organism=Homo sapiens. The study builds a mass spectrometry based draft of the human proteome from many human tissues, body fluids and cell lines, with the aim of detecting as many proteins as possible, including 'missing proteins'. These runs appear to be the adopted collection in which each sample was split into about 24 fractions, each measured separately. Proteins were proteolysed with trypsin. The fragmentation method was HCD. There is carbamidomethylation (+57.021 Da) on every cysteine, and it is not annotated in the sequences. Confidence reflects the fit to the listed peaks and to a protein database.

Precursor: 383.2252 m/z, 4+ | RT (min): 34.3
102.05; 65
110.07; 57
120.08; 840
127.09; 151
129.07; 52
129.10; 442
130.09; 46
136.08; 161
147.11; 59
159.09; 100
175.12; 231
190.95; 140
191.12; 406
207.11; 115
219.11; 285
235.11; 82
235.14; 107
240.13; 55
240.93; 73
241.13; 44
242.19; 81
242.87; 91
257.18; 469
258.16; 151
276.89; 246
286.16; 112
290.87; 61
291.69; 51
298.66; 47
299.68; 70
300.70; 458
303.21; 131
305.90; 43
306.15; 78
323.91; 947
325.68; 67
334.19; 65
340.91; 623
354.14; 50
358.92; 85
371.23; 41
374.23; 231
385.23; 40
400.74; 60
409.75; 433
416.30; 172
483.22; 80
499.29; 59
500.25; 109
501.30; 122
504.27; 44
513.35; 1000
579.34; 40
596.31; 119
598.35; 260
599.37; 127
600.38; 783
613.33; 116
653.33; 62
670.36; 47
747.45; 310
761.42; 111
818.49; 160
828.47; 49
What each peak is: 175.12 (y1 +R), 303.21 (y2 +K), 416.30 (y3 +L), 513.35 (y4 +P), 257.18 (y4++), 600.38 (y5 +S), 300.70 (y5++), 747.45 (y6 +F), 374.23 (y6++), 818.49 (y7 +A), 409.75 (y7++), 242.19 (b2 +LK), 371.23 (b3 +E), 499.29 (b4 +Q), 613.33 (b5 +N), 291.69 (y5-H2O++), 596.31 (b5-NH3), 298.66 (b5-NH3++), 191.12 (internal AF-CO), 207.11 (internal FS-CO), 219.11 (internal AF), 235.11 (internal FS), 306.15 (internal AFS), 500.25 (internal KEQN), 102.05 (immonium E), 120.08 (immonium F)
Shortlist: {"LKEQNVAFSPLKR": "near certain"}
Modified residues: none; Precursor mass error: -0.6 ppm; Bond coverage: 11 of 12; Observed mass: 1528.872 Da; Residues the ladder does not order: L1-K2